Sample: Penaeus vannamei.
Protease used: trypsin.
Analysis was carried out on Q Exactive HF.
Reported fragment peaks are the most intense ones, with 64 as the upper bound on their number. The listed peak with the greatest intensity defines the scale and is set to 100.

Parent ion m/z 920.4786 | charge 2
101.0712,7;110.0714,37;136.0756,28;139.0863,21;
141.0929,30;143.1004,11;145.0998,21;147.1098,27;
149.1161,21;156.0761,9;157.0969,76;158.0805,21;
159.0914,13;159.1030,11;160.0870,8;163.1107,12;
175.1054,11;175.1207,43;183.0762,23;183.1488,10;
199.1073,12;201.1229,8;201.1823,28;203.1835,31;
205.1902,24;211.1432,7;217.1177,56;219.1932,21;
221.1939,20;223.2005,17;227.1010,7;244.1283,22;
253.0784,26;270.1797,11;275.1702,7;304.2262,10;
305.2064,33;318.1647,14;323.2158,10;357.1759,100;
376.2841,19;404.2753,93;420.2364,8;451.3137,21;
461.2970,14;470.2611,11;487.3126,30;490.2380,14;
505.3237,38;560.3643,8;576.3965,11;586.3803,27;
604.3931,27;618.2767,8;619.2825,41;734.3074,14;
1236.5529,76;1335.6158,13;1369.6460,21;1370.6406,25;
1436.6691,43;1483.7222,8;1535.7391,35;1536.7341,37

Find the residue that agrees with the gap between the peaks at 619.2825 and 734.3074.
The separation is 115.0249, consistent with aspartate (D) at residue mass 115.0269.

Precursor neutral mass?
With 1.00728 as the proton mass, (m/z − 1.00728) × 2 = 1838.943 Da.

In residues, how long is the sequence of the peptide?
Its length is 12 residues.

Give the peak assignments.
175.12 = y1, 490.24 = y3, 619.28 = y4, 734.31 = y5, 1236.55 = y9, 1335.62 = y10, 1436.67 = y11, 404.28 = b1, 505.32 = b2, 604.39 = b3, 487.31 = b2-H2O, 586.38 = b3-H2O, 376.28 = a1, 576.40 = a3, 618.28 = int(PLYED), 136.08 = Y immonium, 159.09 = W immonium

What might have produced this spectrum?
(+304.21)-VTVPLYEDEWER [secure, 99%]

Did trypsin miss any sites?
No, none.

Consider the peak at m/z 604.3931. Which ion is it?
What appears at m/z 604.3931 is b3, namely the first 3 residues (VTV), charge 1+.

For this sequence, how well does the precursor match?
Computed m/z 920.4751, giving +3.8 ppm error.

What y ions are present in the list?
y1, y3, y4, y5, y9, y10 and y11.